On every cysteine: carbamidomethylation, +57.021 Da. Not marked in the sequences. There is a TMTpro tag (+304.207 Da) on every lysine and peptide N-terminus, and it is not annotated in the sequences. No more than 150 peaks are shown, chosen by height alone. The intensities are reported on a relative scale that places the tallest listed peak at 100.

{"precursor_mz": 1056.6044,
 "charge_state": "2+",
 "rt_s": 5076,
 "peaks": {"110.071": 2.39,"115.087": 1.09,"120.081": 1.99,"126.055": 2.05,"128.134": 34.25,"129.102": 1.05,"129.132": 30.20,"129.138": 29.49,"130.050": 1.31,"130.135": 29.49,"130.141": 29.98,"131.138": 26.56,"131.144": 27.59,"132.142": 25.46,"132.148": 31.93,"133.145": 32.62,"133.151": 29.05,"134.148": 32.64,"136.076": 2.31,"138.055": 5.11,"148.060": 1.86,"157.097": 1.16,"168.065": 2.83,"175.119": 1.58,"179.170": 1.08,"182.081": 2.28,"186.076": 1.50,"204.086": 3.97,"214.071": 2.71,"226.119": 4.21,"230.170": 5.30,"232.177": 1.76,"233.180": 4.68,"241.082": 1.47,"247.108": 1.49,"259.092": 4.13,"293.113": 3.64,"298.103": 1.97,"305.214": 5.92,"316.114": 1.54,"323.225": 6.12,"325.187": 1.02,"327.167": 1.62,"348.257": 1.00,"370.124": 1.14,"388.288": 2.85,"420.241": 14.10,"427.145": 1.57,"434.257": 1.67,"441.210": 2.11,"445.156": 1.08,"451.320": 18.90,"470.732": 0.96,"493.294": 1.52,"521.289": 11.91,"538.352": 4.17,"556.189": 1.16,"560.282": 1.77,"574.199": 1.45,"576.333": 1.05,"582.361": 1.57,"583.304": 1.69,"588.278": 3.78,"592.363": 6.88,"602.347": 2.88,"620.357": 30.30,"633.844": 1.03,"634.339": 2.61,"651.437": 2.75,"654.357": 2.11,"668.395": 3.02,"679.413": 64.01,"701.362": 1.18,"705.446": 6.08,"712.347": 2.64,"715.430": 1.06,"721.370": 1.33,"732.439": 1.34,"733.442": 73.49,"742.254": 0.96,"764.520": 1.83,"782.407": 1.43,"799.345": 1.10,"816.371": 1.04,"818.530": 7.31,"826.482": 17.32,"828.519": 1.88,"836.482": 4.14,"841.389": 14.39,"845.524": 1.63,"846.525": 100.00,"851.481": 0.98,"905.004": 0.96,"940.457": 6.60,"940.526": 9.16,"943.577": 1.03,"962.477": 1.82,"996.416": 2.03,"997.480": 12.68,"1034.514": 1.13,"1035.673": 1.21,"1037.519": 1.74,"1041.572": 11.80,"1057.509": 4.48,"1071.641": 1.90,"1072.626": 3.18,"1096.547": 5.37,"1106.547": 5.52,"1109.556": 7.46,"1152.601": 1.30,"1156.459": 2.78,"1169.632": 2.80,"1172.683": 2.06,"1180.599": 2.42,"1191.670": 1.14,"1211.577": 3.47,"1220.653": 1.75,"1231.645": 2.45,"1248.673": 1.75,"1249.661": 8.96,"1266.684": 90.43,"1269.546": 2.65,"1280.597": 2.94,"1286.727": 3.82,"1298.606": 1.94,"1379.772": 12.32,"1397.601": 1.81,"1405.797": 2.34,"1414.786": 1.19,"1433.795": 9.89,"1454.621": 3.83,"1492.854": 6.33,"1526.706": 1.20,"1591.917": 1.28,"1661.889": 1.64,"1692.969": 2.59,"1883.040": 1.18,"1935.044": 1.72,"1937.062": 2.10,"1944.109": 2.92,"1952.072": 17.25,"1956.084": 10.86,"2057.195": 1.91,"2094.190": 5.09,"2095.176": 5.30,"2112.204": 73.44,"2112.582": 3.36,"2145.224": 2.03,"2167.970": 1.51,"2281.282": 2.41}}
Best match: DTVLLPQTNFPMK
Conf.: very high
Calculated mass: 2111.1946 Da; Error: -0.2 ppm; Intensity explained: 78%; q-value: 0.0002; Order not shown by the fragments: none
Fragment matches: 451.320 = y(1), 582.361 = y(2), 679.413 = y(3), 826.482 = y(4), 940.526 = y(5), 1041.572 = y(6), 1169.632 = y(7), 1266.684 = y(8), 633.844 = y(8)²⁺, 1379.772 = y(9), 1492.854 = y(10), 1591.917 = y(11), 1692.969 = y(12), 420.241 = b(1), 521.289 = b(2), 620.357 = b(3), 733.442 = b(4), 846.525 = b(5), 943.577 = b(6), 1071.641 = b(7), 1172.683 = b(8), 1286.727 = b(9), 1433.795 = b(10), 1661.889 = b(12), 1152.601 = y(7)-NH3, 1248.673 = y(8)-H2O, 1249.661 = y(8)-NH3, 602.347 = b(3)-H2O, 715.430 = b(4)-H2O, 828.519 = b(5)-H2O, 493.294 = a(2), 592.363 = a(3), 705.446 = a(4), 818.530 = a(5), 1405.797 = a(10), 2112.204 = prec, 226.119 = int PQ, 327.167 = int PQT, 441.210 = int PQTN, 588.278 = int PQTNF, 120.081 = imm(F), 305.214 = tag ion, 128.134 = reporter, 129.132 = reporter, 129.138 = reporter, 130.135 = reporter, 130.141 = reporter, 131.138 = reporter, 131.144 = reporter, 132.142 = reporter, 132.148 = reporter, 133.145 = reporter, 133.151 = reporter, 134.148 = reporter

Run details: Organism: Rattus norvegicus. Sample conditions: material: hippocampus; time: aged (70 weeks old at start); tmt mix: ethanol gavage and water gavage rats; fraction: 11. Digested with trypsin. Acquired on Q Exactive HF.